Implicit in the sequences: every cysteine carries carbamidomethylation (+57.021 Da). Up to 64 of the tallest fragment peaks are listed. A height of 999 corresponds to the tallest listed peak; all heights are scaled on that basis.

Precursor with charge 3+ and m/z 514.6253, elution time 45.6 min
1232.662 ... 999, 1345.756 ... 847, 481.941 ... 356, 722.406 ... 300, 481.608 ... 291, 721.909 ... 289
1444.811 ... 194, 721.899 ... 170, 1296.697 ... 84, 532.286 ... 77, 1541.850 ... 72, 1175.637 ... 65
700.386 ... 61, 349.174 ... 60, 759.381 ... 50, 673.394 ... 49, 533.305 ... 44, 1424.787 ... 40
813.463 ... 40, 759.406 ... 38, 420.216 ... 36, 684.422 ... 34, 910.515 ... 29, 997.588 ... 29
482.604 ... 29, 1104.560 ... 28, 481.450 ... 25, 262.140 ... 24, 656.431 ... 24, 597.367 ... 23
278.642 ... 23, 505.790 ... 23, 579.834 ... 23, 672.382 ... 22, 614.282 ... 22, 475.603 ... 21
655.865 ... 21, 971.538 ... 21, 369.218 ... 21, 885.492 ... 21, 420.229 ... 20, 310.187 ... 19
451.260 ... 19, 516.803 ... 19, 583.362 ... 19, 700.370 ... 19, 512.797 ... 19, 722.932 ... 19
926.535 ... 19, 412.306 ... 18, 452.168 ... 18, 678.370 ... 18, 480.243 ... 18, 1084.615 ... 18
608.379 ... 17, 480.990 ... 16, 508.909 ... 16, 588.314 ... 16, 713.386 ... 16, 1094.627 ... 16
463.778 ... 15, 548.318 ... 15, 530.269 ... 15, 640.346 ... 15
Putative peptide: VPIGIRFPELASDK - 99%
Monoisotopic mass: 1540.8613 Da
Cleavages seen: 8 of 13
Neutral mass: 1540.854 Da
Order not fixed by the main ion series: I5-F7, P8-L10, D13-K14
Ions assigned: [(262.140, "y2+"), (349.174, "y3+"), (420.216, "y4+"), (759.381, "y7+"), (1175.637, "y10+"), (588.314, "y10++"), (1232.662, "y11+"), (1345.756, "y12+"), (721.899, "y13++"), (481.608, "y13+++"), (597.367, "b11++"), (1424.787, "y13-H2O+"), (713.386, "y13-NH3++"), (530.269, "internal-RFPE"), (684.422, "internal-PIGIRF"), (481.941, "y13+++ iso1")]

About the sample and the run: The sample material stems from Chryseobacterium nematophagum. Proteolytic enzyme: trypsin. Measured on timsTOF HT.